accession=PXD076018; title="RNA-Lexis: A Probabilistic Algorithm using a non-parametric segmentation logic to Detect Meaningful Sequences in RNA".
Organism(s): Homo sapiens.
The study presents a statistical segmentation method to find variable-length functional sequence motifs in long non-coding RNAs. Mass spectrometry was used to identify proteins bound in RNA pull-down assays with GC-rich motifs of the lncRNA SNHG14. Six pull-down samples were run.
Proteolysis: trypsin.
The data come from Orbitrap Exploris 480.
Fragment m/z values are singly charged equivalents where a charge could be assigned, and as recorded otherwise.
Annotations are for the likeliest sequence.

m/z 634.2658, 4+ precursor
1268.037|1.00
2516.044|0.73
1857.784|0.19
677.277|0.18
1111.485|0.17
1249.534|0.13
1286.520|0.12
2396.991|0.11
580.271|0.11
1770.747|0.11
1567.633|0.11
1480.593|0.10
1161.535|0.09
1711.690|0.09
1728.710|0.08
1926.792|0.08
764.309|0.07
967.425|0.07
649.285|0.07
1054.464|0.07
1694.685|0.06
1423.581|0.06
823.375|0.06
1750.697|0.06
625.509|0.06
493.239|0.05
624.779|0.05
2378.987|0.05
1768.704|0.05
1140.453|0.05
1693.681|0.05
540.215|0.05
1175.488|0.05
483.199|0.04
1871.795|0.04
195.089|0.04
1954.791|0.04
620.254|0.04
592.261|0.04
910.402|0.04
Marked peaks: [(1857.784, "y19"), (677.277, "b7"), (1111.485, "y12"), (1286.520, "b13"), (580.271, "y6"), (1770.747, "y18"), (1567.633, "b16"), (1480.593, "b15"), (1711.690, "b18"), (1926.792, "a20"), (764.309, "b8"), (967.425, "y10"), (649.285, "a7"), (1054.464, "y11"), (1694.685, "b18-H2O isotope"), (1423.581, "b14"), (823.375, "y8"), (1750.697, "b19-H2O"), (493.239, "y5"), (624.779, "y13++"), (1768.704, "b19"), (1140.453, "b12-H2O"), (1693.681, "b18-H2O"), (540.215, "b6"), (483.199, "b5"), (195.089, "b1"), (1954.791, "b20"), (910.402, "y9")]
Likeliest peptide: (+57.02)-HGSGSGHSSSYGQHGSGSGWSSSSGR
Conf.: fair
Lower-ranked matches: HGSGSGH(+57.02)SSSYGQHGSGSGWSSSSGR - speculative
The peaks do not settle the modification site.
Observed mass: 2533.034 Da